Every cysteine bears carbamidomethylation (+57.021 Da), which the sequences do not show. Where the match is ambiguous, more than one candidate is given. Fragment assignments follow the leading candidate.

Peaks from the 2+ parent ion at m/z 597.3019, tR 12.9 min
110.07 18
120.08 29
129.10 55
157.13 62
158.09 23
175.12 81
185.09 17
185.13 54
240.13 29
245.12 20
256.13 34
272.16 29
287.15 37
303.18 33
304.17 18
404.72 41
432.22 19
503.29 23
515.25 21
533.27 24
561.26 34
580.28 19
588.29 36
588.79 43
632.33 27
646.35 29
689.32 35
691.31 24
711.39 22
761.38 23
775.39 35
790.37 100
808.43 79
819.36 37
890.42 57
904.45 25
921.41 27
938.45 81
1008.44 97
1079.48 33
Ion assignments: 120.08 is immonium F | 158.09 is y1-NH3 | 175.12 is y1 | 245.12 is y2-NH3 | 287.15 is b2-NH3 | 304.17 is b2 | 503.29 is y4 | 515.25 is y8-NH3++ | 588.29 is precursor-H2O++ | 588.79 is precursor-NH3++ | 632.33 is y5 | 691.31 is b5 | 761.38 is y6 | 819.36 is b6 | 890.42 is y7
Proposed peptide: FREEEQLSR
Certainty: 99%
Modifications: none; Mass error: +4.7 ppm; Cleavages seen: 6 of 8; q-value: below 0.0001; Measured neutral mass: 1192.589 Da; Order taken from the database: F1-R2, L7-S8

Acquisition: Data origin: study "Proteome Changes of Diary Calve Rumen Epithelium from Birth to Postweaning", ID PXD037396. Organism of origin: Bos taurus. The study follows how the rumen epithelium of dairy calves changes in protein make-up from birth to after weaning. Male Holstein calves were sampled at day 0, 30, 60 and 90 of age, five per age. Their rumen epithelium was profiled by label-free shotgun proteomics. Enzyme used for proteolysis: trypsin. Measured on Q Exactive HF (HCD).